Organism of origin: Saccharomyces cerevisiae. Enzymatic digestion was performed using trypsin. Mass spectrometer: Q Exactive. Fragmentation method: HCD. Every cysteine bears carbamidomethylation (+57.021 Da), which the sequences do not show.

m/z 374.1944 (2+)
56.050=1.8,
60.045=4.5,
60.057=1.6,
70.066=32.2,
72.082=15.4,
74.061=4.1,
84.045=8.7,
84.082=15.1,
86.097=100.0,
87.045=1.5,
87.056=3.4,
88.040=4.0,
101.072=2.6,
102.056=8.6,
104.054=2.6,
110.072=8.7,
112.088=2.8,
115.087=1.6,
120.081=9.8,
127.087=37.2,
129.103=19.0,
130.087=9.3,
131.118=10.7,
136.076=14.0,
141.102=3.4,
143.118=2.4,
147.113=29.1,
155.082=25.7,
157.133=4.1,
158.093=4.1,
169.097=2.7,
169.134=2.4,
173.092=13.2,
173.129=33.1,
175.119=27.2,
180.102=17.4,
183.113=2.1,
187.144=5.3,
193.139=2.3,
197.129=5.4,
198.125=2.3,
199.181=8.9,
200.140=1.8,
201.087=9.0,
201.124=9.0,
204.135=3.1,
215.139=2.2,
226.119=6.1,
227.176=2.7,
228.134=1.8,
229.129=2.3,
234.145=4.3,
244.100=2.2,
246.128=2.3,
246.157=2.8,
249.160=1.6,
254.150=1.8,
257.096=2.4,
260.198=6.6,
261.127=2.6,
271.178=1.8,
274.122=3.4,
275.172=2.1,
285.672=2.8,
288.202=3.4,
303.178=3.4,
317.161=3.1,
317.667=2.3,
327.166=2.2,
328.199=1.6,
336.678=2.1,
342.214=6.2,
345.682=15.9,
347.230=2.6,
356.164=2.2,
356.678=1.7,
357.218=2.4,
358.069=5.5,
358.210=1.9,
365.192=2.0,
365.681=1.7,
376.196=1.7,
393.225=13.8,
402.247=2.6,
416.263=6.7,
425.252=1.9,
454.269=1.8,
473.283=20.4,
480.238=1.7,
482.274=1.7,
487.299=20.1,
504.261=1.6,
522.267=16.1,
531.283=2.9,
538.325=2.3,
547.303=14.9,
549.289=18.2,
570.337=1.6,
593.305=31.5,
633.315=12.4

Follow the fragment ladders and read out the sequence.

Precursor m/z 374.1944, charge 2+, neutral mass 746.374 Da.

y series from the C-terminal end, starting value H2O + H+ (19.018):
y1 175.119: +156.101 = R
y2 246.157: +71.038 = A
y3 393.225: +147.068 = F
y4 522.267: +129.042 = E
y5 593.305: +71.038 = A
Subtracting the last y ion from MH+: 154.08 = a gap that could be G + P

b series, N-terminal residue first, counted from a proton (1.007):
b2 155.082: +154.075 = a gap that could be G + P
b3 226.119: +71.037 = A

That gives <154.075>AEFAR; these steps do not settle the rest.

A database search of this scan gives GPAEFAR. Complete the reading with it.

154.075 = GP (calculated 154.074)
Whole peptide: calculated 746.371 Da, measured 746.374.

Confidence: confident, 99%
Fragment annotation:
  70.066 immonium P
  84.045 immonium E-18
  102.056 immonium E
  112.088 immonium R-17
  120.081 immonium F
  127.087 a2
  155.082 b2
  158.093 y1-17
  175.119 y1
  198.125 a3
  226.119 b3
  229.129 y2-17
  246.157 y2
  336.678 y6-18(2+)
  345.682 y6(2+)
  365.192 precursor-18(2+)
  365.681 precursor-17(2+)
  376.196 y3-17
  393.225 y3
  504.261 y4-18
  522.267 y4
  593.305 y5